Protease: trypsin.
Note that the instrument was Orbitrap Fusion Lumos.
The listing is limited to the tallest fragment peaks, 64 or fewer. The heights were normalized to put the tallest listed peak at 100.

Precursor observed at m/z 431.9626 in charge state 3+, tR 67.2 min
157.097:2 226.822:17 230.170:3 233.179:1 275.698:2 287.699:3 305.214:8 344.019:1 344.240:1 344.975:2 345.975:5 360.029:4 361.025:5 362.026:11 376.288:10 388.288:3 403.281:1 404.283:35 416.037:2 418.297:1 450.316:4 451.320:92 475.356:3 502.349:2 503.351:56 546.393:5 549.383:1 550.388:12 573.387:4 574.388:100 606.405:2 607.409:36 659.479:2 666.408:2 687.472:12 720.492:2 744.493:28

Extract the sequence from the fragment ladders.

The precursor ion at m/z 431.9626 carries charge 3+, so its neutral mass is 1292.866 Da.

y ions, from the C-terminus, starting at water plus a proton (19.018):
y1 451.320: +432.302 = K(+304.21)
y2 550.388: +99.068 = V
y3 607.409: +57.021 = G
y4 720.492: +113.083 = L/I
What remains between the final y ion and the whole peptide (MH+)? 573.38 = a gap (could be L/I + R, after taking off the terminal +304.21, in either order)

Beginning at a proton (1.007), read the b ions from the N-terminus:
b1 404.283: +403.276 = V with the terminal +304.21
b2 503.351: +99.068 = V
b3 574.388: +71.037 = A
b4 687.472: +113.084 = L/I
b5 744.493: +57.021 = G
Taking water and the last b ion from MH+ leaves 531.37 = a gap (could be K(+304.21) + V, in either order)

Assigned peptide [TMTpro]-VVALGVK[TMTpro], theoretical mass 1292.868 Da. Caveat: nothing in these steps tells L from I.

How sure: 0.99
Peaks accounted for: 574.39 b3 | 451.32 y1 | 503.35 b2 | 607.41 y3 | 404.28 b1 | 744.49 b5 | 550.39 y2 | 687.47 b4 | 376.29 a1 | 305.21 whole tag | 546.39 a3 | 475.36 a2 | 157.10 internal GV | 659.48 a4 | 275.70 y2^2 | 720.49 y4